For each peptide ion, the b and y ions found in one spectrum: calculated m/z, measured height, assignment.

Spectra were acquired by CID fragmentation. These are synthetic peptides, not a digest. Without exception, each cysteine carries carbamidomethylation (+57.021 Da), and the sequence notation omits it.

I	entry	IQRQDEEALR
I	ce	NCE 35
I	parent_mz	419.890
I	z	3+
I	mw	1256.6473
572.789 : 1.00 [y9^2]
508.760 : 0.67 [y8^2]
488.283 : 0.35 [y4]
359.240 : 0.30 [y3]
321.172 : 0.23 [b5^2]
385.693 : 0.11 [b6^2]
617.325 : 0.11 [y5]
242.150 : 0.11 [b2]
288.203 : 0.10 [y2]
450.215 : 0.09 [b7^2]
175.119 : 0.05 [y1]
641.337 : 0.04 [b5]
398.251 : 0.04 [b3]
526.310 : 0.03 [b4]
485.733 : 0.02 [b8^2]
263.658 : 0.02 [b4^2]
770.379 : 0.02 [b6]
732.352 : 0.02 [y6]
366.680 : 0.02 [y6^2]
244.645 : 0.01 [y4^2]
199.629 : 0.01 [b3^2]
542.275 : 0.01 [b9^2]
180.124 : 0.01 [y3^2]
309.166 : 0.01 [y5^2]
430.709 : 0.01 [y7^2]
860.411 : 0.01 [y7]
970.459 : 0.01 [b8]
899.422 : 0.01 [b7]
1083.543 : 0.01 [b9]

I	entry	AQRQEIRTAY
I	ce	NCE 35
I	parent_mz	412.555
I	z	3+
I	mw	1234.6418
527.791 : 1.00 [b9^2]
518.780 : 0.35 [y8^2]
510.267 : 0.24 [y4]
182.081 : 0.23 [y1]
623.351 : 0.11 [y5]
582.810 : 0.08 [y9^2]
307.156 : 0.08 [b5^2]
441.749 : 0.07 [b7^2]
492.273 : 0.06 [b8^2]
363.698 : 0.06 [b6^2]
200.103 : 0.04 [b2]
613.305 : 0.04 [b5]
354.166 : 0.03 [y3]
242.635 : 0.03 [b4^2]
752.394 : 0.02 [y6]
484.263 : 0.02 [b4]
312.179 : 0.02 [y5^2]
356.204 : 0.01 [b3]
253.118 : 0.01 [y2]
440.730 : 0.01 [y7^2]
178.606 : 0.01 [b3^2]
880.452 : 0.01 [y7]
726.389 : 0.01 [b6]

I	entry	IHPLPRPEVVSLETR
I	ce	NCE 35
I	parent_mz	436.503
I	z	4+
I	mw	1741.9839
520.306 : 1.00 [b9^2]
405.209 : 0.57 [y3]
613.356 : 0.53 [b11^2]
605.325 : 0.45 [y5]
569.840 : 0.40 [b10^2]
409.240 : 0.35 [b11^3]
303.166 : 0.26 [y5^2]
380.229 : 0.24 [b10^3]
518.293 : 0.15 [y4]
251.150 : 0.15 [b2]
406.250 : 0.14 [b7^2]
276.167 : 0.13 [y2]
259.650 : 0.13 [y4^2]
669.898 : 0.11 [b12^2]
489.949 : 0.09 [b13^3]
498.288 : 0.08 [y13^3]
446.935 : 0.07 [b12^3]
352.701 : 0.05 [y6^2]
470.772 : 0.04 [b8^2]
175.119 : 0.04 [y1]
523.631 : 0.02 [b14^3]
347.206 : 0.02 [b9^3]
402.235 : 0.02 [y7^2]
203.108 : 0.01 [y3^2]
271.169 : 0.01 [b7^3]
461.287 : 0.01 [b4]
231.147 : 0.01 [b4^2]
641.859 : 0.01 [y11^2]
348.203 : 0.01 [b3]
704.394 : 0.01 [y6]
515.282 : 0.01 [y9^2]
314.184 : 0.01 [b8^3]
714.441 : 0.01 [b6]
698.401 : 0.01 [y12^2]
465.937 : 0.01 [y12^3]
811.494 : 0.01 [b7]
593.333 : 0.01 [y10^2]
1039.605 : 0.01 [b9]
803.462 : 0.01 [y7]
940.536 : 0.01 [b8]

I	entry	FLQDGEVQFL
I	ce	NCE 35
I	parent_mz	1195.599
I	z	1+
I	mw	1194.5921
1064.505 : 1.00 [b9]
917.436 : 0.58 [b8]
789.378 : 0.49 [b7]
690.309 : 0.20 [b6]
935.447 : 0.17 [y8]
561.267 : 0.07 [b5]
807.388 : 0.06 [y7]
504.245 : 0.05 [b4]
692.361 : 0.05 [y6]
389.218 : 0.02 [b3]
635.340 : 0.02 [y5]
506.297 : 0.02 [y4]
1048.531 : 0.01 [y9]
407.229 : 0.01 [y3]

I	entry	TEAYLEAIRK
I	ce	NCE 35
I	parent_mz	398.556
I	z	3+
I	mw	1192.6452
231.098 : 1.00 [b2]
546.806 : 0.82 [y9^2]
446.766 : 0.39 [y7^2]
244.171 : 0.38 [y4^2]
365.235 : 0.19 [y6^2]
487.335 : 0.17 [y4]
616.378 : 0.10 [y5]
416.298 : 0.08 [y3]
302.135 : 0.07 [b3]
303.214 : 0.07 [y2]
482.285 : 0.06 [y8^2]
729.462 : 0.05 [y6]
465.198 : 0.05 [b4]
308.692 : 0.05 [y5^2]
578.282 : 0.04 [b5]
707.325 : 0.04 [b6]
147.113 : 0.03 [y1]
524.277 : 0.03 [b9^2]
778.362 : 0.01 [b7]
892.525 : 0.01 [y7]
152.111 : 0.01 [y2^2]
891.446 : 0.01 [b8]

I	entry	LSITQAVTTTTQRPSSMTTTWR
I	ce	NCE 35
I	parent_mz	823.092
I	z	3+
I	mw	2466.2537
877.928 : 1.00 [y15^2]
962.981 : 0.91 [y17^2]
927.462 : 0.87 [y16^2]
1077.534 : 0.67 [y19^2]
1027.010 : 0.56 [y18^2]
776.880 : 0.24 [y13^2]
726.357 : 0.21 [y12^2]
611.803 : 0.17 [y10^2]
1066.499 : 0.16 [y9]
1134.076 : 0.16 [y20^2]
701.388 : 0.12 [b13^2]
675.833 : 0.10 [y11^2]
713.419 : 0.08 [b7]
1177.592 : 0.07 [y21^2]
614.351 : 0.05 [b6]
543.314 : 0.03 [b5]
795.382 : 0.03 [y6]
415.255 : 0.03 [b4]
814.467 : 0.03 [b8]
915.515 : 0.03 [b9]
664.341 : 0.02 [y5]
1245.668 : 0.02 [b12]
793.431 : 0.02 [b15^2]
882.414 : 0.02 [y7]
902.467 : 0.01 [b17^2]
1016.562 : 0.01 [b10]
969.446 : 0.01 [y8]
1147.078 : 0.01 [b21^2]
462.246 : 0.01 [y3]
533.753 : 0.01 [y9^2]
563.294 : 0.01 [y4]
952.991 : 0.01 [b18^2]
1117.610 : 0.01 [b11]
1401.770 : 0.01 [b13]
361.198 : 0.01 [y2]
1003.515 : 0.01 [b19^2]
749.915 : 0.01 [b14^2]
485.227 : 0.01 [y8^2]
836.947 : 0.01 [b16^2]
314.207 : 0.01 [b3]
398.195 : 0.01 [y6^2]
1451.706 : 0.01 [y12]
1222.600 : 0.01 [y10]
1498.822 : 0.01 [b14]
282.150 : 0.01 [y4^2]
1350.658 : 0.01 [y11]
1754.849 : 0.01 [y15]

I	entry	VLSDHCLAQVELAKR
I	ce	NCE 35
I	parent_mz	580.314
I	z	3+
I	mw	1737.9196
763.891 : 1.00 [y13^2]
662.861 : 0.21 [y11^2]
616.378 : 0.17 [y5]
562.282 : 0.14 [b10^2]
552.278 : 0.11 [b5]
715.446 : 0.11 [y6]
512.748 : 0.11 [b9^2]
487.335 : 0.10 [y4]
820.433 : 0.10 [y14^2]
720.375 : 0.07 [y12^2]
843.505 : 0.07 [y7]
374.251 : 0.06 [y3]
1024.488 : 0.05 [b9]
594.332 : 0.05 [y10^2]
213.160 : 0.04 [b2]
896.429 : 0.04 [b8]
712.308 : 0.04 [b6]
457.775 : 0.04 [y8^2]
358.227 : 0.03 [y6^2]
825.392 : 0.03 [b7]
626.803 : 0.03 [b11^2]
422.256 : 0.03 [y7^2]
448.718 : 0.03 [b8^2]
514.317 : 0.03 [y9^2]
914.542 : 0.02 [y8]
683.345 : 0.02 [b12^2]
308.692 : 0.02 [y5^2]
303.214 : 0.02 [y2]
415.219 : 0.02 [b4]
244.171 : 0.02 [y4^2]
300.192 : 0.02 [b3]
175.119 : 0.01 [y1]
1123.556 : 0.01 [b10]
1252.599 : 0.01 [b11]
1027.626 : 0.01 [y9]
1187.656 : 0.01 [y10]
1436.720 : 0.01 [b13]
1439.742 : 0.01 [y12]
1365.683 : 0.01 [b12]
1324.715 : 0.01 [y11]

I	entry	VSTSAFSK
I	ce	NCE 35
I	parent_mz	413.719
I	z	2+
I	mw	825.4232
640.330 : 1.00 [y6]
727.362 : 0.31 [y7]
187.108 : 0.28 [b2]
539.282 : 0.19 [y5]
452.250 : 0.12 [y4]
381.213 : 0.11 [y3]
270.145 : 0.08 [y5^2]
320.669 : 0.05 [y6^2]
375.187 : 0.05 [b4]
234.145 : 0.03 [y2]
446.225 : 0.03 [b5]
147.113 : 0.02 [y1]
680.325 : 0.01 [b7]
593.293 : 0.01 [b6]
364.185 : 0.01 [y7^2]
288.155 : 0.01 [b3]
226.629 : 0.01 [y4^2]

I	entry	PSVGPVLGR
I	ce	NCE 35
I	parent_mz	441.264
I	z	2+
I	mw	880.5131
598.367 : 1.00 [y6]
697.436 : 0.67 [y7]
541.346 : 0.60 [y5]
784.468 : 0.26 [y8]
185.092 : 0.23 [b2]
341.182 : 0.18 [b4]
284.160 : 0.12 [b3]
271.176 : 0.06 [y5^2]
345.224 : 0.06 [y3]
232.140 : 0.05 [y2]
349.221 : 0.04 [y7^2]
650.387 : 0.02 [b7]
537.303 : 0.02 [b6]
299.687 : 0.02 [y6^2]
707.409 : 0.02 [b8]
175.119 : 0.01 [y1]
392.737 : 0.01 [y8^2]

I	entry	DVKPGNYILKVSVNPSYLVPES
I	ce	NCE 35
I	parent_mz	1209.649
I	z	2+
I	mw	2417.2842
1044.080 : 1.00 [b19^2]
1527.853 : 0.23 [b14]
994.546 : 0.16 [b18^2]
1227.710 : 0.15 [b11]
1413.810 : 0.15 [b13]
1000.546 : 0.09 [b9]
1128.641 : 0.08 [b10]
1157.128 : 0.08 [b21^2]
1191.589 : 0.07 [y11]
887.462 : 0.06 [b8]
1314.742 : 0.06 [b12]
938.004 : 0.05 [b17^2]
1102.602 : 0.05 [y20^2]
1418.753 : 0.05 [y13]
891.446 : 0.05 [y8]
1531.837 : 0.03 [y14]
1104.557 : 0.03 [y10]
1005.489 : 0.03 [y9]
1988.085 : 0.03 [b18]
1038.554 : 0.03 [y19^2]
1875.001 : 0.03 [b17]
1092.607 : 0.02 [b20^2]
774.378 : 0.02 [b7]
431.214 : 0.02 [y4]
1711.938 : 0.02 [b16]
1644.921 : 0.02 [y15]
856.473 : 0.01 [b16^2]
904.496 : 0.01 [y16^2]
1624.906 : 0.01 [b15]
544.298 : 0.01 [y5]
611.315 : 0.01 [b6]
794.393 : 0.01 [y7]
1290.658 : 0.01 [y12]
1807.984 : 0.01 [y16]
707.361 : 0.01 [y6]
707.409 : 0.01 [b13^2]
812.956 : 0.01 [b15^2]
764.430 : 0.01 [b14^2]
961.517 : 0.01 [y17^2]
614.358 : 0.01 [b11^2]
766.422 : 0.01 [y14^2]
497.272 : 0.01 [b5]
1979.048 : 0.01 [y18]
1922.027 : 0.01 [y17]
440.250 : 0.01 [b4]
343.198 : 0.01 [b3]

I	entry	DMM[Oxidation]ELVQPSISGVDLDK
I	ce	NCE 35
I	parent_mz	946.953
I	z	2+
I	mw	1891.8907
1030.542 : 1.00 [y10]
735.305 : 0.52 [b6]
1158.600 : 0.43 [y11]
863.364 : 0.29 [b7]
636.237 : 0.18 [b5]
1257.668 : 0.18 [y12]
733.373 : 0.12 [y7]
1160.533 : 0.06 [b10]
1403.655 : 0.06 [b13]
1370.753 : 0.06 [y13]
490.251 : 0.05 [y4]
523.153 : 0.05 [b4]
846.457 : 0.04 [y8]
646.341 : 0.04 [y6]
1247.565 : 0.03 [b11]
1499.795 : 0.02 [y14]
933.489 : 0.02 [y9]
823.919 : 0.02 [y15^2]
1631.766 : 0.02 [b15]
1047.448 : 0.01 [b9]
1746.792 : 0.01 [b16]
889.439 : 0.01 [y16^2]
394.110 : 0.01 [b3]
375.224 : 0.01 [y3]
589.319 : 0.01 [y5]
960.417 : 0.01 [b8]
1304.586 : 0.01 [b12]
1518.682 : 0.01 [b14]
750.401 : 0.01 [y14^2]
1646.831 : 0.01 [y15]
467.248 : 0.01 [y9^2]
629.338 : 0.01 [y12^2]

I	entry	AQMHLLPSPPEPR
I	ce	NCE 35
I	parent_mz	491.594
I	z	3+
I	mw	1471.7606
298.164 : 1.00 [y5^2]
390.206 : 0.50 [y7^2]
694.370 : 0.48 [b6]
439.731 : 0.41 [b8^2]
498.267 : 0.40 [y4]
878.455 : 0.30 [b8]
595.320 : 0.30 [y5]
272.172 : 0.23 [y2]
347.689 : 0.11 [b6^2]
779.405 : 0.10 [y7]
396.215 : 0.09 [b7^2]
682.352 : 0.06 [y6]
637.340 : 0.05 [y11^2]
601.305 : 0.03 [b11^2]
581.286 : 0.03 [b5]
468.202 : 0.02 [b4]
249.637 : 0.02 [y4^2]
200.103 : 0.02 [b2]
401.214 : 0.01 [y3]
446.748 : 0.01 [y8^2]
536.784 : 0.01 [b10^2]
791.423 : 0.01 [b7]
175.119 : 0.01 [y1]
331.143 : 0.01 [b3]
571.819 : 0.01 [y10^2]
341.680 : 0.01 [y6^2]
201.111 : 0.01 [y3^2]
291.147 : 0.01 [b5^2]
649.832 : 0.01 [b12^2]
234.605 : 0.01 [b4^2]
701.369 : 0.01 [y12^2]
892.489 : 0.01 [y8]

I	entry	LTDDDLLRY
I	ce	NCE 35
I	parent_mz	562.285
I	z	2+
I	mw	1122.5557
909.431 : 1.00 [y7]
471.748 : 0.65 [b8^2]
338.182 : 0.40 [y2]
451.266 : 0.27 [y3]
215.139 : 0.24 [b2]
942.489 : 0.24 [b8]
679.377 : 0.17 [y5]
794.404 : 0.17 [y6]
1010.479 : 0.17 [y8]
786.388 : 0.12 [b7]
445.193 : 0.10 [b4]
673.304 : 0.10 [b6]
182.081 : 0.08 [y1]
505.743 : 0.05 [y8^2]
330.166 : 0.04 [b3]
455.219 : 0.02 [y7^2]
340.192 : 0.01 [y5^2]
564.350 : 0.01 [y4]